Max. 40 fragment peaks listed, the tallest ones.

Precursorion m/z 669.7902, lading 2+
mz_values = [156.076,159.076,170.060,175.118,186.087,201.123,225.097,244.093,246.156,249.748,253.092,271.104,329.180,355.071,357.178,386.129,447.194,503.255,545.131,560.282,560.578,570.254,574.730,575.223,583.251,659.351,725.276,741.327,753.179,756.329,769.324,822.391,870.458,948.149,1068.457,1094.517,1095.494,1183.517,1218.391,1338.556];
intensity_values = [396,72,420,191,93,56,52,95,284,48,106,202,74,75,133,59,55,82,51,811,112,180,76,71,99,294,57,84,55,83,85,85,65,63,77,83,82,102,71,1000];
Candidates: {"SGVSDHWALDDH": 0.99}
Modified residues: none
Chemical formula: C57H79N17O21
Calculated mass: 1337.5636 Da
Mass error: +1.6 ppm
Matched intensity: 25%
Bond coverage: 6 of 11
Source protein: Methylcrotonoyl-CoA carboxylase beta chain, mitochondrial (MCCC2, Q9HCC0)
Position in protein: 270-281
Taxon: Homo sapiens
Measured neutral mass: 1337.566 Da
Order not fixed by the main ion series: S1-D5, A8-L9
Fragment annotation: {"y1": 156.076, "y2": 271.104, "y5": 570.254, "y2-H2O": 253.092, "b11": 1183.517, "b6": 583.251, "b7": 769.324, "a7": 741.327, "y6": 756.329, "b10": 1068.457, "y3": 386.129, "y7^2+": 447.194}

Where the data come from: The material is from Homo sapiens. HCT116 cells, doxorubicin 1 µM and biotin 50 µM for 24 h, RIPA lysis, streptavidin bead enrichment of biotinylated proteins, on-bead trypsin digestion, label-free LC-MS/MS on Q Exactive (HCD). The sample: strain: HCT116; material: cells; treatment: doxorubicin and biotin; dose: doxorubicin 1 µM; biotin 50 µM; time: 24 h; medium: McCoy's 5A with dialyzed FBS; extract: streptavidin enrichment of biotinylated proteins. The enzyme used for digestion was trypsin. Acquisition instrument: Q Exactive. Processing: isotope clusters collapsed and converted to charge 1; other peaks left as measured.